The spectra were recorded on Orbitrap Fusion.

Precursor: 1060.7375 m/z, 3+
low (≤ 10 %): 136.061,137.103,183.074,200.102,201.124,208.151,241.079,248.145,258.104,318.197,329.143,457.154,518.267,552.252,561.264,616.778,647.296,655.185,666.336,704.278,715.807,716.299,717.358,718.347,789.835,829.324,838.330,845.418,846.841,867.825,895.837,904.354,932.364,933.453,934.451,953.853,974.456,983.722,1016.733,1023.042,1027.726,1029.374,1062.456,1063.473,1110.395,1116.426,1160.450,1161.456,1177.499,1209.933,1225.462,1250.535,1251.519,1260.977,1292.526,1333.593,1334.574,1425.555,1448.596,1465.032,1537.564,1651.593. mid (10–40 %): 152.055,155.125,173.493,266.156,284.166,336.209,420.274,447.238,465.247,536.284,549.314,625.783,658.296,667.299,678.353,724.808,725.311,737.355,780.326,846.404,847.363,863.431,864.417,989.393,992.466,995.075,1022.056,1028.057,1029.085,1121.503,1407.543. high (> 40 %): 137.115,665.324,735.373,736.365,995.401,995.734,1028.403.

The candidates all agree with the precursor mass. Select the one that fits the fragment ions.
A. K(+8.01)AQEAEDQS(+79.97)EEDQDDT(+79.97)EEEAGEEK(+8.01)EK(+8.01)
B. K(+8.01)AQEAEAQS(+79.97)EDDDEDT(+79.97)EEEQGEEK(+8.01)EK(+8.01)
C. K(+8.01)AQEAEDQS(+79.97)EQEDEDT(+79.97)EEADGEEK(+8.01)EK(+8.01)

Answer: B (K(+8.01)AQEAEAQS(+79.97)EDDDEDT(+79.97)EEEQGEEK(+8.01)EK(+8.01)).

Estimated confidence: near certain, 99%
Labelled peaks: y1-H2O = 137.115; y1 = 155.125; AQ internal = 200.102; b2 = 208.151; QE internal = 258.104; y2-H2O = 266.156; y2 = 284.166; b3-H2O = 318.197; AQE internal = 329.143; b3 = 336.209; y3 = 420.274; b4-H2O = 447.238; b4 = 465.247; b5-H2O = 518.267; b5 = 536.284; y4 = 549.314; y9-H2O++ = 552.252; y9++ = 561.264; y10-H2O++ = 616.778; y10++ = 625.783; b6 = 665.324; b6 isotope = 666.336; y11-H3PO4++ = 667.299; y5 = 678.353; b13-H3PO4++ = 704.278; y11++ = 716.299; y6-H2O = 717.358; b7-H2O = 718.347; y12-H3PO4++ = 724.808; y12-H3PO4++ isotope = 725.311; y6 = 735.373; b7 = 736.365; y13-H2O++ = 829.324; y13++ = 838.330; y7-H2O = 845.418; b8-H2O = 846.404; y14-H3PO4++ = 846.841; y7 = 863.431; b8 = 864.417; y14++ = 895.837; y15-H3PO4++ = 904.354; b9-H3PO4 = 933.453; b9-H3PO4 isotope = 934.451; y8-H2O = 974.456; y8 = 992.466; prec-H3PO4+++ = 1028.057; prec-H3PO4+++ isotope = 1028.403; b19-H3PO4++ = 1110.395; y9 = 1121.503; b10 = 1160.450; b10 isotope = 1161.456; b11-H3PO4 = 1177.499; y10 = 1250.535; y10 isotope = 1251.519; b12-H3PO4 = 1292.526; y11-H3PO4 = 1333.593; b13-H3PO4 = 1407.543; y12-H3PO4 = 1448.596; b15-H3PO4 = 1651.593